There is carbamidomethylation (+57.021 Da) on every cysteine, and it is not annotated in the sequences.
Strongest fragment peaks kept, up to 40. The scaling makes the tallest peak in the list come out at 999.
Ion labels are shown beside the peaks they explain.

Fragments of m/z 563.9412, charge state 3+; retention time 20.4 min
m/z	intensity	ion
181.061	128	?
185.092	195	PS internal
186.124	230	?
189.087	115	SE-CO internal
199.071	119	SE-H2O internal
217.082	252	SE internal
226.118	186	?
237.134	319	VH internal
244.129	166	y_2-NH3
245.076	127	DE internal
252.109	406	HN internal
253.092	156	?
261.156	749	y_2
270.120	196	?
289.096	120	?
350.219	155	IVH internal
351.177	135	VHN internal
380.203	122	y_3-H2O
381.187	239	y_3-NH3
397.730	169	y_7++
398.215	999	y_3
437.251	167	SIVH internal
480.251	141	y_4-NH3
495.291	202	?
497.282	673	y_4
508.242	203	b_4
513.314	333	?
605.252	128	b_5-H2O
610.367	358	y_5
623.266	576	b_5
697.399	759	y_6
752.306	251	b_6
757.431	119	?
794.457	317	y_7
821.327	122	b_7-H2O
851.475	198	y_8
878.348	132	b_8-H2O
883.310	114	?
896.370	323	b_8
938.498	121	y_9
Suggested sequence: KSEYDESGPSIVHNK 99%
PTMs: none; Molecular formula: C72H112N20O27; Calculated mass: 1688.8006 Da; Matched intensity: 83%; From protein: Actin (LMXM_04_1230, E9AKA4); Residues: 344-358

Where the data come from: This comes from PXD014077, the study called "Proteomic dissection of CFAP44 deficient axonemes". The sample under study is from Leishmania mexicana MHOM/GT/2001/U1103. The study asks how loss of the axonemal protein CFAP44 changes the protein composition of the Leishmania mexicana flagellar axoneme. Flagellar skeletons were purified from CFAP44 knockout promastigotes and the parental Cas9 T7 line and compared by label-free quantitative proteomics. The sample: strain: MHOM/GT/2001/U1103 Cas9 T7; material: flagellar skeletons (axonemes) of promastigotes; genotype: parental (Cas9 T7); extract: detergent- and salt-insoluble flagellar skeleton fraction. Proteolysis: trypsin. MS instrument: Q Exactive | fragmentation: HCD.